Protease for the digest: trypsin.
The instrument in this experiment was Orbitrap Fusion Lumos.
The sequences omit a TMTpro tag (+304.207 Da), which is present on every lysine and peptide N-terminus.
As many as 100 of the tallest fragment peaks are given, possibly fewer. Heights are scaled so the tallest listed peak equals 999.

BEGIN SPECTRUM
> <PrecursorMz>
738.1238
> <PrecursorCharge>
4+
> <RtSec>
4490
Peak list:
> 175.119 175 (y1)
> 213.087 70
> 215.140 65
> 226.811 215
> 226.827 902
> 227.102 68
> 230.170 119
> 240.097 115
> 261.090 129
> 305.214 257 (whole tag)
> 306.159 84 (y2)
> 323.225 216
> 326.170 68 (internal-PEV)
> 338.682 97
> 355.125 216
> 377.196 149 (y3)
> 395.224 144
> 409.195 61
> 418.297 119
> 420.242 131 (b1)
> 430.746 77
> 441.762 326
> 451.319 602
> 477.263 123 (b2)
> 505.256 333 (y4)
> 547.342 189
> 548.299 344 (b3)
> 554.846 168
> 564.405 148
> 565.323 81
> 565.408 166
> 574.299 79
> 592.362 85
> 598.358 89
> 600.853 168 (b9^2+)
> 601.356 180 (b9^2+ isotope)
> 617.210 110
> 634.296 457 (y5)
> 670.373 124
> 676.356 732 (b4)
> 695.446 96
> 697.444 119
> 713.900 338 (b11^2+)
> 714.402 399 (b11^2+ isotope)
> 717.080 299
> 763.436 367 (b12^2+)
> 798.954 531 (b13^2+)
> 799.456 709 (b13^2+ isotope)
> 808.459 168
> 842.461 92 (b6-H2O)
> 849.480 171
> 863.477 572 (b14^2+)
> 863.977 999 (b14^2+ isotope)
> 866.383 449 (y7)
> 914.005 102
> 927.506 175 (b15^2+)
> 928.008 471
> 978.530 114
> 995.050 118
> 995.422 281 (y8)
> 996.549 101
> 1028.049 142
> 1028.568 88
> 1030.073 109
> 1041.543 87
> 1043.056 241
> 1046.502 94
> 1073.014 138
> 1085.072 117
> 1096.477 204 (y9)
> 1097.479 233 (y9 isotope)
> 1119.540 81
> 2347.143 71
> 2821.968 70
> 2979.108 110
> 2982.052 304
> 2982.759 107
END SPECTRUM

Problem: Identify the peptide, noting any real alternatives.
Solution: DGAQLAALRPEVAEQTETMEQAMR
How sure: very high

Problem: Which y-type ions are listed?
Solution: y1, y2, y3, y4, y5, y7, y8 and y9.

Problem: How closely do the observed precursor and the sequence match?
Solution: Compared with the calculated m/z (738.1237), the error amounts to +0.2 ppm.

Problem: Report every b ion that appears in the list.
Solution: b1, b2, b3, b4, b9, b11, b12, b13, b14 and b15.

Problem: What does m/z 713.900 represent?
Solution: m/z: 713.900 | Ion: b11^2+ | Description: the first 11 residues (DGAQLAALRPE), charge 2+